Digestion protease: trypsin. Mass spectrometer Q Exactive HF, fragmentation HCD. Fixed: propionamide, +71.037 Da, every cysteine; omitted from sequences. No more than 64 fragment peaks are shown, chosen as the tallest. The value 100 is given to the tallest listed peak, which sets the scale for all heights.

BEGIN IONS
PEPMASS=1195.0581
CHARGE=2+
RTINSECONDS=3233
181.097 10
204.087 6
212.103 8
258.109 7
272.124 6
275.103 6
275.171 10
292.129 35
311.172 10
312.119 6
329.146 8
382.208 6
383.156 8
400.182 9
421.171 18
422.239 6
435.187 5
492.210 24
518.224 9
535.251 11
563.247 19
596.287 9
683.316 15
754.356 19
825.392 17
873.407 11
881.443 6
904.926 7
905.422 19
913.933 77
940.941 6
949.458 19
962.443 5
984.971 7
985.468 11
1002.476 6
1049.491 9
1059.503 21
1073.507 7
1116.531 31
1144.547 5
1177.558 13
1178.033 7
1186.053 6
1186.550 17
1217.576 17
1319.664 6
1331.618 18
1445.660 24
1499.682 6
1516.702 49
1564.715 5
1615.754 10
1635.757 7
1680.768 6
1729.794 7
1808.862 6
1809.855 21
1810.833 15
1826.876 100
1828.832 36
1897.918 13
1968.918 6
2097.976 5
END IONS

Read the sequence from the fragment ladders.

For precursor m/z 1195.0581 and charge 2+: neutral mass 2388.102 Da.

y ladder, read from the C-terminal end, beginning with water plus a proton (19.018):
y? 275.171: +256.153 = a gap consistent with K + Q
y? 422.239: +147.068 = F
y? 596.287: +174.048 = C(+71.04)
y? 683.316: +87.029 = S
y? 754.356: +71.040 = A
y? 825.392: +71.036 = A
y? 962.443: +137.051 = H
y? 1059.503: +97.060 = P
y? 1116.531: +57.028 = G
y? 1217.576: +101.045 = T
y? 1331.618: +114.042 = N
y? 1445.660: +114.042 = N
y? 1516.702: +71.042 = A
y? 1615.754: +99.052 = V
y? 1729.794: +114.040 = N
y? 1968.918: +239.124 = residues left unassigned
y? 2097.976: +129.058 = E
Going from the last y ion to the whole peptide (MH+): 291.13 = a gap consistent with Q + Y

b ions: N-terminus first, starting mass one proton (1.007):
b2 292.129: +291.122 = a gap consistent with Q + Y
b3 421.171: +129.042 = E
b4 492.210: +71.039 = A
b5 563.247: +71.037 = A
b? 873.407: +310.160 = residues left unassigned
b? 1564.715: +691.308 = residues left unassigned
b? 1635.757: +71.042 = A

Joining the ladders at b 563.247 and y 1729.794: 97.08 = P

Partial sequence: <291.122>EAAPNVANNTGPHAASCF<256.153>.

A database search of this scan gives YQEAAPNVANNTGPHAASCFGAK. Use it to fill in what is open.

YQ accounts for the 291.122 gap (calc. 291.122).
GAK accounts for the 256.153 gap (calc. 256.154).
Whole peptide: calculated 2388.092 Da, measured 2388.102.

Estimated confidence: 0.99
Fragment assignments: 212.103 internal PN, 258.109 internal QE, 272.124 internal EAA, 275.103 b2-NH3, 275.171 y3, 292.129 b2, 311.172 internal PNV, 329.146 internal QEA, 382.208 internal APNV, 400.182 internal QEAA, 421.171 b3, 422.239 y4, 492.210 b4, 535.251 a5, 563.247 b5, 596.287 y5, 683.316 y6, 754.356 y7, 825.392 y8, 873.407 b8, 904.926 y18-H2O^2, 905.422 y18-NH3^2, 913.933 y18^2, 940.941 y19-NH3^2, 949.458 y19^2, 962.443 y9, 984.971 y20^2, 985.468 y20^2 M+1, 1049.491 y21^2, 1059.503 y10, 1116.531 y11, 1186.053 precursor-H2O^2, 1186.550 precursor-NH3^2, 1217.576 y12, 1331.618 y13, 1445.660 y14, 1499.682 y15-NH3, 1516.702 y15, 1564.715 b15, 1615.754 y16, 1635.757 b16, 1729.794 y17, 1808.862 y18-H2O, 1826.876 y18, 1897.918 y19, 1968.918 y20, 2097.976 y21